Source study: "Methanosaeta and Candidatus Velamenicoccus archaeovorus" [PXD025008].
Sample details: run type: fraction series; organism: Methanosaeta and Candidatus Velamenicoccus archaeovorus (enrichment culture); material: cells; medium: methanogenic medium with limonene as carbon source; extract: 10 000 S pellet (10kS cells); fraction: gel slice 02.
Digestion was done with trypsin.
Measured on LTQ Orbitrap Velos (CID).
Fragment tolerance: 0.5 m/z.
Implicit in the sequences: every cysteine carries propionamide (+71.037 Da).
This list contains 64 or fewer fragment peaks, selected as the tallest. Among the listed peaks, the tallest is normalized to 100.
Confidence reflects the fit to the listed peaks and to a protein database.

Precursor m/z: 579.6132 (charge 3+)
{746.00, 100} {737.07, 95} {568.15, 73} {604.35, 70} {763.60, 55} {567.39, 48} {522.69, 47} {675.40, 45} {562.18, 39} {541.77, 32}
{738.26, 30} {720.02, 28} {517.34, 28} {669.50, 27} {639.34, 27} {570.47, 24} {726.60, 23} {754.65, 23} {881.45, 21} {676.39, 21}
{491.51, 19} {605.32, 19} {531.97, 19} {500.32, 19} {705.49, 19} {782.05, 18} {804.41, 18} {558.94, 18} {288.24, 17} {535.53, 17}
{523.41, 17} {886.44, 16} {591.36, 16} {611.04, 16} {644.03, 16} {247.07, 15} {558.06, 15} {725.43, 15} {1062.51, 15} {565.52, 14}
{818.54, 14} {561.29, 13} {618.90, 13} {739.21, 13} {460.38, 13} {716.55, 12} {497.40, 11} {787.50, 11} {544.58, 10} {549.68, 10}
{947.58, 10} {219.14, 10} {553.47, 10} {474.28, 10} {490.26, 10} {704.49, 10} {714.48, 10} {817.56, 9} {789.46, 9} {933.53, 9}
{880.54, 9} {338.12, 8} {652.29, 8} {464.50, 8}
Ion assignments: 288.24 (y2 +IR), 517.34 (y4 +ND), 604.35 (y5 +S), 675.40 (y6 +A), 804.41 (y7 +E), 460.38 (y8^2+ +D), 746.00 (y13^2+), 247.07 (b2 +FV), 490.26 (b4 +WG), 591.36 (b5 +T), 705.49 (b6 +N), 818.54 (b7 +L), 933.53 (b8 +D), 1062.51 (b9 +E), 531.97 (b9^2+), 567.39 (b10^2+ +A), 611.04 (b11^2+ +S), 725.43 (b13^2+ +ND), 782.05 (b14^2+ +I), 500.32 (y4-NH3), 737.07 (y13-H2O^2+), 522.69 (b9-H2O^2+), 716.55 (b13-H2O^2+), 219.14 (a2), 605.32 (y5 isotope), 676.39 (y6 isotope)
Leading candidate: FVWGTNLDEASNDIR
Confidence in the match: 0.99
Next best: nothing close
Chemical formula: C76H113N21O26
Theoretical neutral mass: 1735.8166 Da
Mass error: +0.7 ppm